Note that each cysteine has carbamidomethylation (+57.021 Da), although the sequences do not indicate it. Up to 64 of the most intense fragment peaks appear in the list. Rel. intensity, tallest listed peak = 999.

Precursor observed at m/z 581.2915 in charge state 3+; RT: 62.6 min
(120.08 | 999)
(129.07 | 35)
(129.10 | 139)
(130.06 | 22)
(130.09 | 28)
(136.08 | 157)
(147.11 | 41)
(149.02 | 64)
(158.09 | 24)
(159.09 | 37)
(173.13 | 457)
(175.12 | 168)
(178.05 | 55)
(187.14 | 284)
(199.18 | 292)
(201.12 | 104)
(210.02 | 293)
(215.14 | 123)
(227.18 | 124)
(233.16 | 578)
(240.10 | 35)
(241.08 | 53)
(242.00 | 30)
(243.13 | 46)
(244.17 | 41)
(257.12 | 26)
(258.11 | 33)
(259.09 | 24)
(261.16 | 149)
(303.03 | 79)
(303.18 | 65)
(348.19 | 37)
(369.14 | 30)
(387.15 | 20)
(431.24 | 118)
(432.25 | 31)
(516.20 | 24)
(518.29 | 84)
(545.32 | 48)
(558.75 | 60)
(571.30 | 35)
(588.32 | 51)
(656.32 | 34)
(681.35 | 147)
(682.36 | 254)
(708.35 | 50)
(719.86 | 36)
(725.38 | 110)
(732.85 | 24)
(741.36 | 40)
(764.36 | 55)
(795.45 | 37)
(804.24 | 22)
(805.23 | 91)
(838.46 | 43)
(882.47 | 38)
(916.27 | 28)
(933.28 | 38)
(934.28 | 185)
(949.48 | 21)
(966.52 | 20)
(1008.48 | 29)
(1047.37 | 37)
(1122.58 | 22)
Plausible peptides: {"FLEEEQQLHR[Deamidated]QQR": "good"}
PTMs: citrullination on R10
Formula: C74H116N24O25
Theoretical neutral mass: 1740.8543 Da
Precursor error: -1.0 ppm
Bonds covered: 8 of 12
Protein: Trichohyalin (TCHH, Q07283)
Residues: 1517-1529
Measured neutral mass: 1740.853 Da
Residues whose order the peaks leave open: F1-L2, E3-Q6
Fragment ions: 175.12: y1, 303.18: y2, 431.24: y3, 588.32: y4, 725.38: y5, 838.46: y6, 966.52: y7, 741.36: y11^2, 261.16: b2, 656.32: b10^2, 158.09: y1-NH3, 571.30: y4-NH3, 708.35: y5-NH3, 732.85: y11-NH3^2, 233.16: a2, 369.14: int. EEQ-H2O, 387.15: int. EEQ, 516.20: int. EEEQ, 120.08: imm(F)

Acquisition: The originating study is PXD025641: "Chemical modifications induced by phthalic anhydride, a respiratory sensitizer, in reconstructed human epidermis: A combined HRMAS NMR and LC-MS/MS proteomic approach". The material is from Homo sapiens. Recorded for this sample: material: reconstructed human epidermis; treatment: phthalic anhydride (13C). Digested with trypsin. The spectra were recorded on Q Exactive HF.